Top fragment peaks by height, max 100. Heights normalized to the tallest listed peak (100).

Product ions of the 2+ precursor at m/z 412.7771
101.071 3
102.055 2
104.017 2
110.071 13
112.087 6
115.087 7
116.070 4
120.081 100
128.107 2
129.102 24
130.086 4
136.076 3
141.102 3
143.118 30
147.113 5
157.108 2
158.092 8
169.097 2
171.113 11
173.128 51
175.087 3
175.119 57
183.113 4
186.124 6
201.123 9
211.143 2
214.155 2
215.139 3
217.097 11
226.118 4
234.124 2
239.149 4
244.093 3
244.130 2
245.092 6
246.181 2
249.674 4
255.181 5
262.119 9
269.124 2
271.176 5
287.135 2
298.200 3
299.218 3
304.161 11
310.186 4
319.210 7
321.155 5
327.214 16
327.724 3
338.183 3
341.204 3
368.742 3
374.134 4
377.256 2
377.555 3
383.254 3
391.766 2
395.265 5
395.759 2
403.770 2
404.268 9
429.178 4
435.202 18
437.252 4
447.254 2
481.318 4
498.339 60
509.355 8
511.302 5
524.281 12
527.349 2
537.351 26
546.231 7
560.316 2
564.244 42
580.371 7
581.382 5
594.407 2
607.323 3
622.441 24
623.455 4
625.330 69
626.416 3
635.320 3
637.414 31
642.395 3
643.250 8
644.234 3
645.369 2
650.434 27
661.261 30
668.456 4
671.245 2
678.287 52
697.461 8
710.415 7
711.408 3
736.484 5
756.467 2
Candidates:
* RLGPILR [90%]
Modifications: none
Elemental formula: C37H69N13O8
Matched intensity: 25%
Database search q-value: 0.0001
From protein: 3-dehydroquinate dehydratase (Amuc_1495, B2UL44)
Protein positions: 229-235
Precursor neutral mass: 823.540 Da
Order not fixed by the main ion series: R1-G3, P4-I5
Fragment assignments: 175.119: y1, 498.339: y4, 249.674: y4^2, 327.214: b3, 537.351: b5, 650.434: b6, 157.108: y1-H2O, 158.092: y1-NH3, 271.176: y2-NH3, 481.318: y4-NH3, 310.186: b3-NH3, 299.218: a3, 509.355: a5, 622.441: a6, 403.770: p-H2O^2, 112.087: Imm-R-NH3

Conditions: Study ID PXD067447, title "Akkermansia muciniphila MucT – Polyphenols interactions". Organism: Akkermansia muciniphila ATCC BAA-835. Experimental condition: strain: MucT (ATCC BAA-835); material: cells; medium: basal medium; treatment: vehicle control; time: 21 h. Protein cleavage by trypsin. Spectra were acquired by HCD fragmentation; the instrument was Orbitrap Exploris 480.